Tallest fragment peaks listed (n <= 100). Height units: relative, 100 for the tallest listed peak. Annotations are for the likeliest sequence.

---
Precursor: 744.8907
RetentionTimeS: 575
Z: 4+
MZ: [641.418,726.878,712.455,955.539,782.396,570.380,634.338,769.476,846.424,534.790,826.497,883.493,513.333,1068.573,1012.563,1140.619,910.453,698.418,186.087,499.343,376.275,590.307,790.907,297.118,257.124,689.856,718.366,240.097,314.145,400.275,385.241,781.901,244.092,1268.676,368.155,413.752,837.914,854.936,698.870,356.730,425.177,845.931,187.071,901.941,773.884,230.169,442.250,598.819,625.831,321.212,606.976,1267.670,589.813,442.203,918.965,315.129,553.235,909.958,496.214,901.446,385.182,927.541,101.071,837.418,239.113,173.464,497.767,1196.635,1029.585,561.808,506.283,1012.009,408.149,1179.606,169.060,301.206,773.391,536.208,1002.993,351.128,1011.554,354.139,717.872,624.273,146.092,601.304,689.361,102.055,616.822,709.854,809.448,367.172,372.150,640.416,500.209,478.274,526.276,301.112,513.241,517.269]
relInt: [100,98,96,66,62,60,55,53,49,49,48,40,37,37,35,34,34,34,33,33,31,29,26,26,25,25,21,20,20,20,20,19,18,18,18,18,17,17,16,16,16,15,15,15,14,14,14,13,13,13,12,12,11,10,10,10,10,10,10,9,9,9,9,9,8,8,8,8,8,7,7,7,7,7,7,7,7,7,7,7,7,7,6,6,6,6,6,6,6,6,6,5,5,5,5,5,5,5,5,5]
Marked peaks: 101.071 (immonium Q), 102.055 (immonium E), 169.060 (internal-GE-H2O), 186.087 (internal-GQ), 187.071 (internal-GE), 230.169 (whole tag), 244.092 (internal-GGE), 257.124 (internal-QQ), 297.118 (internal-EGQ-H2O), 301.112 (internal-GGEG), 301.206 (b1), 314.145 (internal-GQQ), 315.129 (internal-EGQ), 372.150 (internal-GEGQ), 376.275 (y1), 385.182 (internal-QQQ), 400.275 (b2), 442.203 (internal-GQQQ), 442.250 (y6++), 497.767 (y7-NH3++), 499.343 (b3), 506.283 (y7++), 513.241 (internal-QQQQ), 513.333 (y2), 526.276 (y8-NH3++), 534.790 (y8++), 570.380 (b4), 590.307 (y9-NH3++), 598.819 (y9++), 625.831 (y10-NH3++), 634.338 (y10++), 641.418 (b5), 689.856 (y11-NH3++), 698.418 (y4), 712.455 (b6), 718.366 (y12-NH3++), 726.878 (y12++), 769.476 (b7), 782.396 (y13-NH3++), 790.907 (y13++), 809.448 (y5-NH3), 826.497 (b8), 846.424 (y14-NH3++), 854.936 (y14++), 883.493 (y6), 910.453 (y15-NH3++), 918.965 (y15++), 927.541 (a9), 955.539 (b9), 1002.993 (y17-NH3++), 1011.554 (y7), 1012.563 (b10), 1068.573 (y8), 1140.619 (b11), 1179.606 (y9-NH3), 1196.635 (y9), 1267.670 (y10), 1268.676 (b12)
Proposed sequence: (+229.16)-AVVAAAGGEGQQQQGQAQGQGQGQHK(+229.16) 99%
Modifications: a TMT 6/10/11-plex tag on the N-terminus and a TMT 6/10/11-plex tag on K26 | Chemical formula: C117[13C]8H204N40[15N]2O42 | Monoisotopic mass: 2975.5327 Da | Precursor mass error: +0.3 ppm | Matched intensity: 78% | Cleavages seen: 22 of 25 | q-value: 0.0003 | Protein match: RRM domain-containing protein (CTHT_0002050, G0RZ83) | Protein positions: 716-741 | Residues the ladder does not order: G15-Q16, G21-Q22, G23-Q24

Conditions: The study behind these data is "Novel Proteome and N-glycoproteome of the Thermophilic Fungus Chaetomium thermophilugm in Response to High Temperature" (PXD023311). The specimen is from Thermochaetoides thermophila. Experimental condition: strain: CGMCC 3.17990; material: mycelium; medium: CCM medium; time: 3 days growth; temperature: 30, 50 and 55 °C mixed in one TMT set; fraction: 1. Proteins were cut into peptides with trypsin. MS2 spectra: HCD, acquired on Q Exactive Plus.